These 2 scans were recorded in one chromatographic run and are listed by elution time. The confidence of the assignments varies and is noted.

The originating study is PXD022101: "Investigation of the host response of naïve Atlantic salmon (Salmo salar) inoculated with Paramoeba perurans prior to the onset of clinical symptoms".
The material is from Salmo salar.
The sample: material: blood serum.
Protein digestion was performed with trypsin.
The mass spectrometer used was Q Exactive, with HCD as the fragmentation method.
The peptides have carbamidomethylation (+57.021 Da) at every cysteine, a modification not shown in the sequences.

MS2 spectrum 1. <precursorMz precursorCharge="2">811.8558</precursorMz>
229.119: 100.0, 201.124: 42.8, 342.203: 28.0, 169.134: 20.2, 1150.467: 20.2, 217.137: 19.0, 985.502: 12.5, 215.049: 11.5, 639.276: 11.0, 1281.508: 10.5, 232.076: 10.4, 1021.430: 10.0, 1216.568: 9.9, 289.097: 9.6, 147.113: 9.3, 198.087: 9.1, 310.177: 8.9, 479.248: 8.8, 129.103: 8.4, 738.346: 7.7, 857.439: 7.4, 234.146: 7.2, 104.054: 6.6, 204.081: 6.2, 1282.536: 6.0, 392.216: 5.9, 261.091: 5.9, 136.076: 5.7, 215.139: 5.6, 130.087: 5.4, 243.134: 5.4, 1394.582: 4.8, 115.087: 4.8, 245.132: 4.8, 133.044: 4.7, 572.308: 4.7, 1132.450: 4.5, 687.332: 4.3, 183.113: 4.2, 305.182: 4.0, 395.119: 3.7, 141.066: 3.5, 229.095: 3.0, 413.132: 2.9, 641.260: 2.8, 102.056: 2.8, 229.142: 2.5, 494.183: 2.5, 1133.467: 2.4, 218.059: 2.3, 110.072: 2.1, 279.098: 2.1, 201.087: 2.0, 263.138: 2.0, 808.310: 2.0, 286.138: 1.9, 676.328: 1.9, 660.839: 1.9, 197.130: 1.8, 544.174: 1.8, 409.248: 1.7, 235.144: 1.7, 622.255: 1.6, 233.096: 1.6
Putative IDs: no peptide assigned

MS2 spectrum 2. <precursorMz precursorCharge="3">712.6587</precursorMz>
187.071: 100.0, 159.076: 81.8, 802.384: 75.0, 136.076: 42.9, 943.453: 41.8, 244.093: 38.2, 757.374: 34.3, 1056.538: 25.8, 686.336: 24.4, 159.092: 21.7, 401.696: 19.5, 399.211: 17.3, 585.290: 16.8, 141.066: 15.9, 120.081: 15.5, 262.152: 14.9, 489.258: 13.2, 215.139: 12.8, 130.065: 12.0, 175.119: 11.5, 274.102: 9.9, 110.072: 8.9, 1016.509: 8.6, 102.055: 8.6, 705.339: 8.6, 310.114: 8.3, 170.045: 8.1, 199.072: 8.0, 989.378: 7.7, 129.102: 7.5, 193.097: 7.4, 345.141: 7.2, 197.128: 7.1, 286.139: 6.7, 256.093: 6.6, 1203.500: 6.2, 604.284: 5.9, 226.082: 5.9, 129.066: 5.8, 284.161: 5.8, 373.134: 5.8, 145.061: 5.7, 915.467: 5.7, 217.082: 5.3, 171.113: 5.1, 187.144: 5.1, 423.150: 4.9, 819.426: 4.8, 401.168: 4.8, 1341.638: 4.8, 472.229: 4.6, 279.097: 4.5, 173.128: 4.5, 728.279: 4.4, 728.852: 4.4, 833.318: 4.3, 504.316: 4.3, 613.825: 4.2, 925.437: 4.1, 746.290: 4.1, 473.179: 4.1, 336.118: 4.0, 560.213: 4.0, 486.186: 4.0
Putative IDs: no reliable match
Some peaks fit a peptide that may have been co-isolated: DAGESGYDNGIIWATWHSR (3+, m/z 712.32): 175.119 is y1, 187.071 is b2, 244.093 is b3, 262.152 is y2, 373.134 is b4, 399.211 is y3, 585.290 is y4, 686.336 is y5, 757.374 is y6, 943.453 is y7, 1056.538 is y8